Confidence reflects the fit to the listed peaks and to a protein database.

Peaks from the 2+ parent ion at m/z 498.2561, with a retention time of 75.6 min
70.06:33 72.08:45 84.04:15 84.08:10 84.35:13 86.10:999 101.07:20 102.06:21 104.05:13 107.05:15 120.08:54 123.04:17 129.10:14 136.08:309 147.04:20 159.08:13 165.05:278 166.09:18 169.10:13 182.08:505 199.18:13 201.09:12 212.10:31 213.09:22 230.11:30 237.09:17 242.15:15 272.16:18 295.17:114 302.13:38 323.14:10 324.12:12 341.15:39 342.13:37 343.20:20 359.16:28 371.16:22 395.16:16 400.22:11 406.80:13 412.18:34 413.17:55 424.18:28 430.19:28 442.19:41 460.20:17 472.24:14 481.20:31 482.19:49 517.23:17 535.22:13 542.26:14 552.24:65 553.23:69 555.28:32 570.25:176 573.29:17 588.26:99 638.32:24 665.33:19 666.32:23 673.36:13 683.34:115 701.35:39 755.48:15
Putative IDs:
1) QTEASALLY, secure, 99%
Calculated monoisotopic mass: 994.4971 Da
Error: +0.5 ppm
Explained intensity: 71%
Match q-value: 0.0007
Protein's organism: Homo sapiens
Precursor neutral mass: 994.498 Da
Order not fixed by the main ion series: Q1-T2
Labelled peaks: 84.04 (immonium E-H2O), 86.10 (immonium L/I), 101.07 (a1), 102.06 (immonium E), 136.08 (immonium Y), 159.08 (int. AS), 182.08 (y1), 201.09 (int. EA), 212.10 (b2-H2O), 213.09 (b2-NH3), 230.11 (b2), 272.16 (int. SAL), 295.17 (y2), 302.13 (int. TEA), 341.15 (b3-H2O), 342.13 (b3-NH3), 343.20 (int. ASAL), 359.16 (b3), 412.18 (b4-H2O), 413.17 (b4-NH3), 430.19 (b4), 517.23 (b5), 570.25 (b6-H2O), 588.26 (b6), 673.36 (a7), 683.34 (b7-H2O), 701.35 (b7)

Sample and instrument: Origin (species): Homo sapiens. Conditions of this sample: extract: MHC class I immunoprecipitated peptides. Digestion enzyme: none used. For these measurements the instrument was orbitrap.